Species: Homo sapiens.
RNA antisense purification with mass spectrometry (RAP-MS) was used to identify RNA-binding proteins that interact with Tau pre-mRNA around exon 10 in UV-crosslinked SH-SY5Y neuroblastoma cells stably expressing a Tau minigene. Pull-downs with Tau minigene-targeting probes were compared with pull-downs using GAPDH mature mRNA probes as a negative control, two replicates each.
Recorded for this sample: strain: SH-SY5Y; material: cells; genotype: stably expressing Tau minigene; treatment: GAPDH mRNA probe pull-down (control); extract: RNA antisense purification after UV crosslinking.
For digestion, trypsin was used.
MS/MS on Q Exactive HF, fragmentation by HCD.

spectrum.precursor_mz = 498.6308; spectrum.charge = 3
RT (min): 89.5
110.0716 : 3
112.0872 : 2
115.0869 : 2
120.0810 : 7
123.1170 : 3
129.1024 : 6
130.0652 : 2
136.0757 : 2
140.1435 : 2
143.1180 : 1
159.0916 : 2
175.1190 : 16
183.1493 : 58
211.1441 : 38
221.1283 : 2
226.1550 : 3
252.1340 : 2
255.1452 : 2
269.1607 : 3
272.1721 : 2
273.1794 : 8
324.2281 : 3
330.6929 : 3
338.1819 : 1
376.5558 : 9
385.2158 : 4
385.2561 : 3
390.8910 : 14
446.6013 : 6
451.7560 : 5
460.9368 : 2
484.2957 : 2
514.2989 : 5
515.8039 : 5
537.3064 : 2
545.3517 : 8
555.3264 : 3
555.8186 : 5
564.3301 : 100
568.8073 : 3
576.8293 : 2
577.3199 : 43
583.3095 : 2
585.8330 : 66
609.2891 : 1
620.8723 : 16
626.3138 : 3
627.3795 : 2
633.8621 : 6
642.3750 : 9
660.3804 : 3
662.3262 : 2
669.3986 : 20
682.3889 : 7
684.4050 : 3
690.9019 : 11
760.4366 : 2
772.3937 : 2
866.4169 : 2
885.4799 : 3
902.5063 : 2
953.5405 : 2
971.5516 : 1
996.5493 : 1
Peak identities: {"y(1)": 175.1190, "y(4)": 545.3517, "y(4)++": 273.1794, "y(5)": 660.3804, "y(5)++": 330.6929, "y(7)": 902.5063, "y(7)++": 451.7560, "y(8)++": 537.3064, "y(9)++": 585.8330, "y(9)+++": 390.8910, "y(10)++": 642.3750, "y(11)++": 690.9019, "y(11)+++": 460.9368, "b(2)": 211.1441, "b(3)": 324.2281, "y(6)-NH3": 772.3937, "y(7)-NH3": 885.4799, "y(9)-H2O++": 576.8293, "y(9)-NH3++": 577.3199, "y(10)-NH3++": 633.8621, "y(11)-NH3++": 682.3889, "a(2)": 183.1493, "int PK[+43.0058]": 269.1607, "int PK[+43.0058]LED": 626.3138, "imm(R-NH3)": 112.0872}
Putative IDs:
1. LPIPK[+43.0058]LEDTIRR (0.85)
2. another sequence or form (0.15)
Monoisotopic mass: 1492.8726 Da; Precursor mass error: -1.3 ppm; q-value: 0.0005; Organism: Homo sapiens; Order not shown by the fragments: L6-E7, T9-R11